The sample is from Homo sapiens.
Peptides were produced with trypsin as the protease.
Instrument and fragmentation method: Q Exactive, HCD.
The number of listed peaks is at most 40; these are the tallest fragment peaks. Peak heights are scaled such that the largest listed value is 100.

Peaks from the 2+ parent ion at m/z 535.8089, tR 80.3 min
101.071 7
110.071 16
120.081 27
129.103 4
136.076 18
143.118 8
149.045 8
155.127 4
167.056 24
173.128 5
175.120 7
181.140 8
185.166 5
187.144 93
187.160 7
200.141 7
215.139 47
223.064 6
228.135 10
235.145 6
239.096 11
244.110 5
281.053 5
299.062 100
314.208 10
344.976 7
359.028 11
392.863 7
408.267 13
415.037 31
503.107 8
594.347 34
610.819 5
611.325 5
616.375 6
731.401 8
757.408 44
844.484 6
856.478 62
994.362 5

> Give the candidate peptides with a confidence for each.
TIVYWGIGR[Label:13C(6)] [firm]

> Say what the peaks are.
181.140 y1, 408.267 y4, 594.347 y5, 757.408 y6, 856.478 y7, 215.139 b2, 314.208 b3, 187.144 a2, 228.135 GIG internal, 244.110 WG internal, 136.076 imm Y